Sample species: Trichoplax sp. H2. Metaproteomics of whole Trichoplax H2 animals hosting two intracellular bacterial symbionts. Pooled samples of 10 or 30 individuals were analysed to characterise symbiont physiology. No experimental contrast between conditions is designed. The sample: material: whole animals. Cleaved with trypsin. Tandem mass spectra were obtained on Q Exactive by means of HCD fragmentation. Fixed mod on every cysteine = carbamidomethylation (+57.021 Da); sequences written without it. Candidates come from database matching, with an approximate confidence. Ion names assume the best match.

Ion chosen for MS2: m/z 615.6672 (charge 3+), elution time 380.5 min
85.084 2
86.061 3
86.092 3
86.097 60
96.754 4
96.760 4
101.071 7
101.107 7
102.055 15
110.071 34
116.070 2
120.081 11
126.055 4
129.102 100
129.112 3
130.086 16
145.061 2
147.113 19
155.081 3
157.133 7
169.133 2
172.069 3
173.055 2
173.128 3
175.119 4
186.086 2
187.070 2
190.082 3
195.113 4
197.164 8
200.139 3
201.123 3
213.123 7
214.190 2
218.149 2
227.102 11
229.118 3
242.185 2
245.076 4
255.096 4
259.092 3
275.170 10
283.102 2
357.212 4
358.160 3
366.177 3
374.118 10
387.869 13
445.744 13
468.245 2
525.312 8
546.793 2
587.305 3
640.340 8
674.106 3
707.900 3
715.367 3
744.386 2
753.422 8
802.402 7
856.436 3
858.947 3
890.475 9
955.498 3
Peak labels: 147.11: y(1) +K; 218.15: y(2) +A; 275.17: y(3) +G; 525.31: y(5) +HL; 640.34: y(6) +D; 753.42: y(7) +L; 890.48: y(8) +H; 445.74: y(8)++; 802.40: y(15)++; 858.95: y(16)++ +L; 242.19: b(2) +KL; 357.21: b(3) +D; 856.44: b(8); 955.50: b(9) +V; 129.10: y(1)-H2O; 130.09: y(1)-NH3; 200.14: y(2)-H2O; 201.12: y(2)-NH3; 468.25: b(4)-H2O; 101.11: a(1); 214.19: a(2); 229.12: int LD; 245.08: int DE; 259.09: int EE; 358.16: int LDE; 366.18: int HLD; 374.12: int DEE; 86.10: immonium L/I; 102.06: immonium E; 110.07: immonium H
Peptide matches:
- KLDEEVAAVHLDHLGAK: 99%
Modified residues: none
Molecular formula: C81H133N23O26
Calculated monoisotopic mass: 1843.9792 Da
Error: +0.3 ppm
Explained intensity: 72%
Backbone bonds with an ion: 11 of 16
Measured neutral mass: 1843.980 Da
Residues whose order the peaks leave open: E4-A8, H13-L14